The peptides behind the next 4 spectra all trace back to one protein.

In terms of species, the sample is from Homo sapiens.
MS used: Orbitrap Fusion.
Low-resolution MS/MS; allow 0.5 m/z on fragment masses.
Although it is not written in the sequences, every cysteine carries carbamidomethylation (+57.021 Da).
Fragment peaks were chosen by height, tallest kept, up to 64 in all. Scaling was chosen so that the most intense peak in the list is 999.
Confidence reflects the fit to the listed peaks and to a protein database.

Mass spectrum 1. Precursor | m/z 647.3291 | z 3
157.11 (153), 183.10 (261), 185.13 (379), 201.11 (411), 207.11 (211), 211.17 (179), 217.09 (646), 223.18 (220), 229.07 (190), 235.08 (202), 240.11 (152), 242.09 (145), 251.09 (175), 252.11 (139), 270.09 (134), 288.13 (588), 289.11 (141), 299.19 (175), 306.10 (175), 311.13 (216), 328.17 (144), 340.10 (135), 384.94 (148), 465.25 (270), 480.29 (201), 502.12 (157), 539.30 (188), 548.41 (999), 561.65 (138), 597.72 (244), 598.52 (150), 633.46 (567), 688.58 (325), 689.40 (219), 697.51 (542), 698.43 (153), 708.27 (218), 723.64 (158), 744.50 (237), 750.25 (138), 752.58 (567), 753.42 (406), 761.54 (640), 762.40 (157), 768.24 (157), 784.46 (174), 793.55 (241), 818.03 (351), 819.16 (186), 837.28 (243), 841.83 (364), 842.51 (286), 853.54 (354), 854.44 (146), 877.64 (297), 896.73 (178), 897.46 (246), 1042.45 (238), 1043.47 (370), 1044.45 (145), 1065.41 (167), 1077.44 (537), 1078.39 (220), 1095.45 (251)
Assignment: FSALQQAVPTESTDNR(+10)R(+10), probability 99%
Fragment matches:
y1 +R(+10): 185.13
y3 +NR(+10): 465.25
y6 +STD: 768.24
y6++: 384.94
y7 +E: 897.46
y9 +PT: 1095.45
y9++: 548.41
y10++ +V: 597.72
y11++ +A: 633.46
y12++ +Q: 697.51
y13++ +Q: 761.54
y14++ +L: 818.03
y15++ +A: 853.54
b2 +FS: 235.08
b3 +A: 306.10
b10: 1043.47
b2-H2O: 217.09
b3-H2O: 288.13
a2: 207.11
b10 13C: 1044.45

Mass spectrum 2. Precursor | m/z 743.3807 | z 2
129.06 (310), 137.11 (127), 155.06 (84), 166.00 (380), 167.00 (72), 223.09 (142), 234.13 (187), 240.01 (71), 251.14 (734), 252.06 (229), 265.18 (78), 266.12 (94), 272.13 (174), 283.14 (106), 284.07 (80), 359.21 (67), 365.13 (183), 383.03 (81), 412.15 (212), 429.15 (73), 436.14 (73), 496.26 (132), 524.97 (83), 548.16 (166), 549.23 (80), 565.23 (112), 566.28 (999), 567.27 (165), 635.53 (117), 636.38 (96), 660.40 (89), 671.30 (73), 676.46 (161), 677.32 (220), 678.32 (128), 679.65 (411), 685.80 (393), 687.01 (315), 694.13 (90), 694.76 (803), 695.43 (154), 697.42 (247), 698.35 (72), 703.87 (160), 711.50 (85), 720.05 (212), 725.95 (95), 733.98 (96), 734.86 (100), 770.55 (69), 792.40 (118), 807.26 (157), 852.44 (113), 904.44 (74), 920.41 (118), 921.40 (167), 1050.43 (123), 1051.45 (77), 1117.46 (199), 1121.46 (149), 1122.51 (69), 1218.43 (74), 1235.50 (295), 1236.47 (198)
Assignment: IHNAENIQPGEQK(+8), probability 99%
Fragment matches:
y1 +K(+8): 155.06
y2 +Q: 283.14
y3 +E: 412.15
y5 +PG: 566.28
y7 +IQ: 807.26
y8 +N: 921.40
y9 +E: 1050.43
y10 +A: 1121.46
y11 +N: 1235.50
b2 +IH: 251.14
b3 +N: 365.13
b4 +A: 436.14
b5 +E: 565.23
b7 +NI: 792.40
b8 +Q: 920.41
y1-H2O: 137.11
y2-H2O: 265.18
y2-NH3: 266.12
y6-NH3: 677.32
y8-NH3: 904.44
y11-NH3: 1218.43
b5-NH3: 548.16
a2: 223.09
y5 13C: 567.27
y6-NH3 13C: 678.32
y9 13C: 1051.45
y10 13C: 1122.51
y11 13C: 1236.47

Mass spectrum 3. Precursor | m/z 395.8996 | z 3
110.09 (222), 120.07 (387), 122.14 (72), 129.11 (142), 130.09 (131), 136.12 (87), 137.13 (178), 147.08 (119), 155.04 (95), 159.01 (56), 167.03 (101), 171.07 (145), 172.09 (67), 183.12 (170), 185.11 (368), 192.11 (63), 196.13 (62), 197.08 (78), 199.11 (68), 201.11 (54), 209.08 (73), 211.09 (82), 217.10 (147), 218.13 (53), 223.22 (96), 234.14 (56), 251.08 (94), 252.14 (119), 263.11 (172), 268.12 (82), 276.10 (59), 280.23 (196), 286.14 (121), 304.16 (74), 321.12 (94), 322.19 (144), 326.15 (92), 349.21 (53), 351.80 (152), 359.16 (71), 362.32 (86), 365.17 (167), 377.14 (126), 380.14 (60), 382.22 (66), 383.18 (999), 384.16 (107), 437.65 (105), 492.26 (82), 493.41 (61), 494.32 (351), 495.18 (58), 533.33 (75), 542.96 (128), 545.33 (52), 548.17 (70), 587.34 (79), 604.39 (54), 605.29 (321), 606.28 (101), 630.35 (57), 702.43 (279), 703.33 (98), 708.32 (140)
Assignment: TPLR(+10)PLDPTR(+10), probability 99%
Fragment matches:
y1 +R(+10): 185.11
y2 +T: 286.14
y3 +P: 383.18
y3++: 192.11
y6 +PLD: 708.32
y7++ +R(+10): 437.65
y8++ +L: 494.32
y9++ +P: 542.96
b2 +TP: 199.11
y2-H2O: 268.12
y3-H2O: 365.17
a2: 171.07
y3 13C: 384.16

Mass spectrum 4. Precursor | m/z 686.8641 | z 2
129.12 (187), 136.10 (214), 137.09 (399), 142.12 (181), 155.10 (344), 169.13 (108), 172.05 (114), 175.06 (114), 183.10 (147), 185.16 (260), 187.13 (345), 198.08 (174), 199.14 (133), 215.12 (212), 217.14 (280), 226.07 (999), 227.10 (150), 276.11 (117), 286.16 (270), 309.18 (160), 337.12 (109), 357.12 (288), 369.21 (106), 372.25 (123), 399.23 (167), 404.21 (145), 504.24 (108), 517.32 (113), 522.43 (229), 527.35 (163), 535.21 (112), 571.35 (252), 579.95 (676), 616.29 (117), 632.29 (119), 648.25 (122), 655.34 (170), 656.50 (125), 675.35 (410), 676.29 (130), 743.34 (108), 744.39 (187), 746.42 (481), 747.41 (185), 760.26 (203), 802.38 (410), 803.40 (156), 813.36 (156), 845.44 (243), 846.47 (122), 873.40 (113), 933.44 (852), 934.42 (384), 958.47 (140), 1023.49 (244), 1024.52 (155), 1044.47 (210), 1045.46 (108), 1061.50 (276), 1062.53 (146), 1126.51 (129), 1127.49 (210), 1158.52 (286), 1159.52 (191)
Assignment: LTPQMFQQLMK(+8), probability 99%
Fragment matches:
y1 +K(+8): 155.10
y2 +M: 286.16
y3 +L: 399.23
y4 +Q: 527.35
y5 +Q: 655.34
y6 +F: 802.38
y7 +M: 933.44
y8 +Q: 1061.50
y9 +P: 1158.52
y9++: 579.95
b2 +LT: 215.12
b5 +PQM: 571.35
y1-H2O: 137.09
y8-NH3: 1044.47
a2: 187.13
y6 13C: 803.40
y7 13C: 934.42
y8-NH3 13C: 1045.46
y8 13C: 1062.53
y9 13C: 1159.52

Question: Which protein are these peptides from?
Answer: Eukaryotic translation initiation factor 4 gamma 1 (EIF4G1, Q04637).